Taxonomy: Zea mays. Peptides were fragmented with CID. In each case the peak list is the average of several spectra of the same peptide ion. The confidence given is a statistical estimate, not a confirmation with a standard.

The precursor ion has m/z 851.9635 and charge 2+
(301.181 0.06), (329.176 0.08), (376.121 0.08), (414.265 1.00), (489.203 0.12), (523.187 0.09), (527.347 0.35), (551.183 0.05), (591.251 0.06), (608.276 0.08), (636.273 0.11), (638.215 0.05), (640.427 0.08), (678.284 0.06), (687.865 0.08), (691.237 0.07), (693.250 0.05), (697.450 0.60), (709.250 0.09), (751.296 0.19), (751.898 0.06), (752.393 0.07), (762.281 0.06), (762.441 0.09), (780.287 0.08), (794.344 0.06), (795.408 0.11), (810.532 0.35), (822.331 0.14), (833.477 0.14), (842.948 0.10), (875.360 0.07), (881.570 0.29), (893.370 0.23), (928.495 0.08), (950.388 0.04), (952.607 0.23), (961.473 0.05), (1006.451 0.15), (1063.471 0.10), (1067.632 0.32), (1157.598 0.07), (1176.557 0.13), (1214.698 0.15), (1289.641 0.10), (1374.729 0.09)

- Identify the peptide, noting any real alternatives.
  - ISGAC[Carbamidomethyl]FDAALGIIPGLK, firm

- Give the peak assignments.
  301.181 is a4 | 329.176 is b4 | 376.121 is int SGAC[Carbamidomethyl] | 414.265 is y4 | 489.203 is b5 | 527.347 is y5 | 608.276 is a6 | 636.273 is b6 | 640.427 is y6 | 687.865 is y13++ | 697.450 is y7 | 751.296 is b7 | 751.898 is y15++ | 752.393 is y15++ 13C | 794.344 is a8 | 795.408 is y16++ | 810.532 is y8 | 822.331 is b8 | 842.948 is parent-H2O++ | 875.360 is b9-H2O | 881.570 is y9 | 893.370 is b9 | 952.607 is y10 | 1006.451 is b10 | 1063.471 is b11 | 1067.632 is y11 | 1176.557 is b12 | 1214.698 is y12 | 1289.641 is b13 | 1374.729 is y13

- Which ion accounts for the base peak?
  The annotation at m/z 414.265 is y4, which stands for the last 4 residues (PGLK), charge 1+.

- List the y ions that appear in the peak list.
  y4, y5, y6, y7, y8, y9, y10, y11, y12, y13, y15 and y16.